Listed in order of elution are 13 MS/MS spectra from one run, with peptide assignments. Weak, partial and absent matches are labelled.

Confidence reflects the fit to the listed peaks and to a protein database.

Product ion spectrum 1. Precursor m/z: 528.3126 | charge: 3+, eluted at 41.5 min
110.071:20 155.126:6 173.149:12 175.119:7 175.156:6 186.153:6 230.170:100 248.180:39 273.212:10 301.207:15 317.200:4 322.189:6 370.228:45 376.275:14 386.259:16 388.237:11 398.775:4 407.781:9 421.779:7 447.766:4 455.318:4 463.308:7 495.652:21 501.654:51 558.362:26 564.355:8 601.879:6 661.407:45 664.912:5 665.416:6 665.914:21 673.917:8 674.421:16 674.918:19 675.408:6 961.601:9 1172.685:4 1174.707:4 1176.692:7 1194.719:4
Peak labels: 230.170: intact tag | 273.212: a1 | 301.207: b1 | 370.228: b2-H3PO4 | 376.275: y1 | 463.308: y2 | 495.652: prec-H3PO4^3 | 558.362: y6^2 | 564.355: y3 | 661.407: y4
Candidate: [TMT6plex]-AS[Phospho]PK[TMT6plex]PTSK[TMT6plex] (prob. 90%)

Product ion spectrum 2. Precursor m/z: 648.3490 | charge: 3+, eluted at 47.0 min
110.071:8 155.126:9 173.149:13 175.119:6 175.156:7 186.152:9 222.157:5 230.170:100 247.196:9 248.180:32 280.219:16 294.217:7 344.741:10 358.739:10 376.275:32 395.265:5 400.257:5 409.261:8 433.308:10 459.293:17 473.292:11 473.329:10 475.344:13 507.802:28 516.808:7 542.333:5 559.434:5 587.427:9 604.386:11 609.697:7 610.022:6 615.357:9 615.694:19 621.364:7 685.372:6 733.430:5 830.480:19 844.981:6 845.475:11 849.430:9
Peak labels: -
Candidate: none found

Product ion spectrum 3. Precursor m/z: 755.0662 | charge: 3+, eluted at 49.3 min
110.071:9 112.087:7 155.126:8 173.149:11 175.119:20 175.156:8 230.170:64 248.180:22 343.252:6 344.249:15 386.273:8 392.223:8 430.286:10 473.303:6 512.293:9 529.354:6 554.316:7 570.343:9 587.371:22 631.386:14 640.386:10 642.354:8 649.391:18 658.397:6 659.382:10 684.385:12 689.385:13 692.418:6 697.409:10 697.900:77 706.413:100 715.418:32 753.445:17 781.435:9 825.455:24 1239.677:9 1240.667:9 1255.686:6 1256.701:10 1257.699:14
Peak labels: -
Candidate: unknown

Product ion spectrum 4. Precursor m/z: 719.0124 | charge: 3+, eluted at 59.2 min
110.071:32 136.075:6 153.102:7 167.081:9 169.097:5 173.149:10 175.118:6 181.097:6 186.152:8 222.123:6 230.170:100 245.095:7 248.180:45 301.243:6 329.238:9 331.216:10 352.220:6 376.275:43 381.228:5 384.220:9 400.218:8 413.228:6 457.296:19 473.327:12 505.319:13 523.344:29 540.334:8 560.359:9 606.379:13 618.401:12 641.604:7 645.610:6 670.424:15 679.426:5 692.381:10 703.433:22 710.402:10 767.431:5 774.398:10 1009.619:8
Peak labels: 230.170: intact tag | 301.243: a1 | 329.238: b1 | 352.220: y4-CH4SO^2 | 376.275: y1 | 384.220: y4^2 | 457.296: b2 | 523.344: y2 | 540.334: b3-CH4SO | 606.379: y3-CH4SO | 703.433: y4-CH4SO | 767.431: y4 | 774.398: b5-H3PO4
Candidate: [TMT6plex]-VQM[Oxidation]TS[Phospho]PSSTGSPM[Oxidation]FK[TMT6plex] (prob. 45%); else [TMT6plex]-VQM[Oxidation]TSPSSTGS[Phospho]PM[Oxidation]FK[TMT6plex] (prob. 15%); else [TMT6plex]-VQM[Oxidation]T[Phospho]SPSSTGSPM[Oxidation]FK[TMT6plex] (prob. 15%)
These differ only in where the modification sits.

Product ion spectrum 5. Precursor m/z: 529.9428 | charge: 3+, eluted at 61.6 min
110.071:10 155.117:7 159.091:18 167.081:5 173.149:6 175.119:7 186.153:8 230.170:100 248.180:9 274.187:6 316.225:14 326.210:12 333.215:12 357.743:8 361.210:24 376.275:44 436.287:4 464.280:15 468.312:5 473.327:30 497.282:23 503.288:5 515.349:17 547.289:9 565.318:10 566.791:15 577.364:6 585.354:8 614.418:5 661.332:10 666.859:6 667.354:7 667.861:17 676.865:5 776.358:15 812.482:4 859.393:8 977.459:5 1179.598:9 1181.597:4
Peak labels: 159.091: immonium W | 230.170: intact tag | 316.225: y3^2 | 333.215: a1 | 357.743: y4-H3PO4^2 | 361.210: b1 | 376.275: y1 | 497.282: prec-H3PO4^3 | 515.349: y2-NH3 | 547.289: b2 | 565.318: y7-H3PO4^2 | 614.418: y3-NH3 | 661.332: b3 | 776.358: b4 | 859.393: b5-H3PO4
Candidate: [TMT6plex]-MWNDT[Phospho]VRK[TMT6plex] (prob. 90%)

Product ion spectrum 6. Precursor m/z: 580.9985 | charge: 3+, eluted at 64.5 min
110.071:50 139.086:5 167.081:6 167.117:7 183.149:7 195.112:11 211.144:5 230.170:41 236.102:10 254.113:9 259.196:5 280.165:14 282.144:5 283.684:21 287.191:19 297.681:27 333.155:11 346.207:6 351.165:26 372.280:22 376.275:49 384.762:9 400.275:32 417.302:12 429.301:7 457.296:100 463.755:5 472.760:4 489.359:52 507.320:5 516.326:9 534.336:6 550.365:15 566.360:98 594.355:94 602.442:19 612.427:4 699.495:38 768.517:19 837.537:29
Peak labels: 110.071: immonium H | 167.117: PP-CO internal | 183.149: PL-CO internal | 195.112: PP internal | 211.144: PL internal | 230.170: intact tag | 259.196: a1 | 282.144: PPS internal | 287.191: b1 | 297.681: b4^2 | 346.207: b5^2 | 372.280: a2 | 376.275: y1 | 384.762: y5-H3PO4^2 | 400.275: b2 | 429.301: a3 | 457.296: b3 | 472.760: b8-H3PO4^2 | 489.359: y2 | 566.360: a4 | 594.355: b4 | 602.442: y3 | 699.495: y4 | 768.517: y5-H3PO4
Candidate: [TMT6plex]-GLGHPPSS[Phospho]PLLK[TMT6plex] (prob. 95%)

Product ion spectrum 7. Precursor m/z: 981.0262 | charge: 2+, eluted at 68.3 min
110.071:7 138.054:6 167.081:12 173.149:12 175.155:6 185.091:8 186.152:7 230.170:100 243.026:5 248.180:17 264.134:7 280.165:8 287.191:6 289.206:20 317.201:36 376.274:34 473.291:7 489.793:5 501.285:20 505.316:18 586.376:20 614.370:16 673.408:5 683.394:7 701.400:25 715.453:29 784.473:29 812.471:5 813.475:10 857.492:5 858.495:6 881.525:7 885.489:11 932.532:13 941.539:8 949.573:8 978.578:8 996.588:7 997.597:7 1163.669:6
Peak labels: 167.081: PS-H2O internal | 185.091: PS internal | 230.170: intact tag | 289.206: a1 | 317.201: b1 | 376.274: y1 | 473.291: a3 | 489.793: y7-H3PO4^2 | 501.285: b3 | 505.316: y2 | 586.376: a4 | 614.370: b4 | 673.408: a5 | 683.394: b5-H2O | 701.400: b5 | 715.453: y4 | 784.473: y5-H3PO4 | 857.492: a7 | 881.525: y6-H3PO4 | 885.489: b7 | 978.578: y7-H3PO4
Candidate: [TMT6plex]-SPSLSPSPPS[Phospho]PLEK[TMT6plex] (prob. 99%)

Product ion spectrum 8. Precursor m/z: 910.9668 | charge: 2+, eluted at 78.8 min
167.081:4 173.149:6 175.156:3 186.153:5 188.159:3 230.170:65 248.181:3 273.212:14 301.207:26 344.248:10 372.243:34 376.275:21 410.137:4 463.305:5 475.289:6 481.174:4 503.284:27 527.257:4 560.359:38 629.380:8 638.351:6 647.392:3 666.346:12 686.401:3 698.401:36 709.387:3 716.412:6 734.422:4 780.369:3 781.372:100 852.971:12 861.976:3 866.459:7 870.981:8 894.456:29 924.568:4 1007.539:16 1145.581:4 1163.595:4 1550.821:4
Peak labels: 230.170: intact tag | 273.212: a1 | 301.207: b1 | 344.248: a2 | 372.243: b2 | 376.275: y1 | 410.137: MYD internal | 463.305: y2 | 475.289: a3 | 481.174: AMYD internal | 503.284: b3 | 560.359: y3 | 629.380: y4-H2O | 638.351: a4 | 647.392: y4 | 666.346: b4 | 716.412: y5-H3PO4 | 781.372: b5 | 861.976: prec-H3PO4^2 | 866.459: a6 | 894.456: b6 | 1007.539: b7 | 1163.595: b9-H3PO4
Candidate: [TMT6plex]-AAMYDIIS[Phospho]SPSK[TMT6plex] (prob. 60%); else [TMT6plex]-AAMYDIISS[Phospho]PSK[TMT6plex] (prob. 40%)
These differ only in where the modification sits.

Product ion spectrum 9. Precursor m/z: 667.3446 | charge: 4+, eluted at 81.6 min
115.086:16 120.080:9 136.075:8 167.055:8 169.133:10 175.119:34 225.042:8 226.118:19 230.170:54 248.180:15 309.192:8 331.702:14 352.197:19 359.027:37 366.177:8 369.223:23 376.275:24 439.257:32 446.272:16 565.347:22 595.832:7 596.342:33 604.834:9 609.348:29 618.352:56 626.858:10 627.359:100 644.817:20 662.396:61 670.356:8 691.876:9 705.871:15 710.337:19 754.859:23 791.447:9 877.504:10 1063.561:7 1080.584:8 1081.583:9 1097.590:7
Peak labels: 120.080: immonium F | 175.119: y1 | 230.170: intact tag | 331.702: y6^2 | 352.197: y3-NH3 | 369.223: y3 | 439.257: b6-H3PO4^2 | 565.347: y5 | 604.834: b9-H3PO4^2 | 644.817: b9-H2O^2 | 662.396: y6 | 670.356: b10-H3PO4^2 | 705.871: b11-H3PO4^2 | 710.337: b10-H2O^2 | 754.859: b11^2 | 877.504: b6-H3PO4
Candidate: [TMT6plex]-VERPPS[Phospho]PFSMAPQASLPPVPPR (prob. 90%)

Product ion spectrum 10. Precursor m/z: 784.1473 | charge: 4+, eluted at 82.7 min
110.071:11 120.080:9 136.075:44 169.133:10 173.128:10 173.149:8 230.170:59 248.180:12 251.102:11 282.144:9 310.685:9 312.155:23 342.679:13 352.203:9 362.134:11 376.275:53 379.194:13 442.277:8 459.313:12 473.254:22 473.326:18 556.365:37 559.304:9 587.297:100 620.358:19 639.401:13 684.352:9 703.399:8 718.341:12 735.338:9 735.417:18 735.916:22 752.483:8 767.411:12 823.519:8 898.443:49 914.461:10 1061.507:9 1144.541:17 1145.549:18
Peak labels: 136.075: immonium Y | 230.170: intact tag | 282.144: PPS internal | 310.685: y3^2 | 312.155: PVD internal | 352.203: y4-H3PO4^2 | 376.275: y1 | 459.313: y2-CH4SO | 473.254: b2 | 556.365: y3-CH4SO | 559.304: a3 | 587.297: b3 | 620.358: y3 | 684.352: b4 | 703.399: y4-H3PO4 | 767.411: y12-H3PO4^2 | 898.443: b6 | 914.461: y5 | 1061.507: b7 | 1144.541: b8-H2O | 1145.549: b8-H2O M+1
Candidate: [TMT6plex]-NENPVDYTVQIPPSTTYAIT[Phospho]PM[Oxidation]K[TMT6plex] (prob. 90%)

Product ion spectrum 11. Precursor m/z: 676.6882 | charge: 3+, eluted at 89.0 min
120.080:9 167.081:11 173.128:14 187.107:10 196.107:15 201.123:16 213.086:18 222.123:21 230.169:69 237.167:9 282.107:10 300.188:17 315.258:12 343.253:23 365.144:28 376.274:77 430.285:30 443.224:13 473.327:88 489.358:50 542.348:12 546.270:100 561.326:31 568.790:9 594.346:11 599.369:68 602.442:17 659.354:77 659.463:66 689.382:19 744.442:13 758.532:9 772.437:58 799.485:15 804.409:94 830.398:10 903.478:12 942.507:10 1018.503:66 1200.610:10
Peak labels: 173.128: LS-CO internal | 201.123: LS internal | 230.169: intact tag | 237.167: y2^2 | 300.188: y4-H3PO4^2 | 315.258: a1 | 343.253: b1 | 376.274: y1 | 430.285: b2 | 473.327: y2 | 542.348: y3-H3PO4 | 561.326: b3 | 599.369: y4-H3PO4 | 689.382: b4 | 799.485: y6-H3PO4 | 804.409: b5 | 903.478: b6 | 1018.503: b7 | 1200.610: b9-H2O
Candidate: [TMT6plex]-ISMQDVDLSLGS[Phospho]PK[TMT6plex] (prob. 99%)

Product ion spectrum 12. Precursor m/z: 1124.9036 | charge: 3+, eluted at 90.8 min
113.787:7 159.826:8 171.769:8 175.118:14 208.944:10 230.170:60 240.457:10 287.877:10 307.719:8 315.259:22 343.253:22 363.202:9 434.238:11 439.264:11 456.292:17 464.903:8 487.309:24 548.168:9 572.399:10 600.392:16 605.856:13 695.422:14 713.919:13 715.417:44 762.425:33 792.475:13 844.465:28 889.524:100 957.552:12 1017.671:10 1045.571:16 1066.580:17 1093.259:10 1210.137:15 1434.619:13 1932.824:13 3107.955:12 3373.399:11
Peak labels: 175.118: y1 | 230.170: intact tag | 315.259: a1 | 343.253: b1 | 363.202: PPPA internal | 434.238: PPPAA internal | 439.264: y4-NH3 | 456.292: y4 | 487.309: b3 | 572.399: a4 | 600.392: b4 | 695.422: y7 | 792.475: y8 | 889.524: y9
Candidate: [TMT6plex]-LSGINEIPRPFS[Phospho]PPVTSNTS[Phospho]PPPAAPLAR (prob. 45%); else [TMT6plex]-LSGINEIPRPFSPPVTS[Phospho]NTS[Phospho]PPPAAPLAR (prob. 10%); else [TMT6plex]-LSGINEIPRPFSPPVT[Phospho]SNTS[Phospho]PPPAAPLAR (prob. 10%); else [TMT6plex]-LSGINEIPRPFS[Phospho]PPVTS[Phospho]NTSPPPAAPLAR (prob. 5%)
These differ only in where the modification sits.

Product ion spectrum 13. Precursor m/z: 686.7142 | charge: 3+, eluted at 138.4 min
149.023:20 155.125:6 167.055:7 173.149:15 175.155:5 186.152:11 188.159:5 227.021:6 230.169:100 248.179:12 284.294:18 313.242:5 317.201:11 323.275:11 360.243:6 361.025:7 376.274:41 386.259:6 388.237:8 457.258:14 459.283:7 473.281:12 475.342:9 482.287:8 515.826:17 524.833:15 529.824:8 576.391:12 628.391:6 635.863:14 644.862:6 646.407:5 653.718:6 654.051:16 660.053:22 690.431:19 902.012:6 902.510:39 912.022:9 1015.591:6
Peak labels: 230.169: intact tag | 317.201: b1 | 360.243: a2 | 376.274: y1 | 388.237: b2 | 457.258: b3-H3PO4 | 473.281: b5-H3PO4^2 | 475.342: y2 | 529.824: b6-H3PO4^2 | 576.391: y3 | 635.863: b8-H3PO4^2 | 654.051: prec-H3PO4^3 | 690.431: y4 | 902.510: y6 | 1015.591: y7
Candidate: [TMT6plex]-SAS[Phospho]MK[TMT6plex]LPDNTVK[TMT6plex] (prob. 99%)

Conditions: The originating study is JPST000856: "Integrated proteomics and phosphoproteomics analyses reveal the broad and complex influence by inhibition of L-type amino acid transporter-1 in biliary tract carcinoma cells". The specimen is from Homo sapiens. Recorded for this sample: strain: HuCCT1; material: biliary tract cancer cells; extract: IMAC phosphopeptide enrichment. Cleaved with trypsin. Run on Q Exactive.